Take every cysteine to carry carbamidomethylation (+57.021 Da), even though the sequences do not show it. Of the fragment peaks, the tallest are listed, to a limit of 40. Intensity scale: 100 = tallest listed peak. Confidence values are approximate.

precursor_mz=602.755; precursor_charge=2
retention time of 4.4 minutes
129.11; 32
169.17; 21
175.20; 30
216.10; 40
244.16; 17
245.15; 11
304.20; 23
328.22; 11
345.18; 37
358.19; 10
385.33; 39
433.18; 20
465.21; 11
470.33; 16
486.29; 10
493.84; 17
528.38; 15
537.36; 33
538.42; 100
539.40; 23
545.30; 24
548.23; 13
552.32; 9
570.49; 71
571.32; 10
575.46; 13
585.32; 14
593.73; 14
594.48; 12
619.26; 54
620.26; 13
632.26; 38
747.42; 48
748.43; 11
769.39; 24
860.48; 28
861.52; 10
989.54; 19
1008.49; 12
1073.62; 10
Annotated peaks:
  175.20 y1+
  385.33 y3+
  465.21 y7++
  493.84 y8++
  528.38 y9-H2O++ or y4-NH3+
  537.36 y9++
  545.30 y4+
  593.73 prec-H2O++
  632.26 y5+
  769.39 y6+
  1073.62 y9+
First choice: MSGCHSCPIR 0.99
PTMs: only the fixed ones
Formula: C46H77N17O15S3
Intensity explained: 26%
Backbone bonds with an ion: 8 of 9
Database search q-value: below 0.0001
Protein match: Uncharacterized oxidoreductase YdhV (ydhV, P76192)
Protein positions: 304-313
Observed mass: 1203.495 Da

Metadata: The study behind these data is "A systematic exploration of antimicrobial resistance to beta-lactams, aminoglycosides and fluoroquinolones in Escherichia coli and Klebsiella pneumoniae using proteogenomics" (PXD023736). The sample under study is from Escherichia coli. Conditions of this sample: material: cell pellet; medium: Mueller-Hinton II broth; time: overnight culture. The enzyme used for digestion was trypsin. Spectra from Orbitrap Fusion Lumos, fragmentation method HCD. Expect fragment mass errors of up to 0.5 m/z.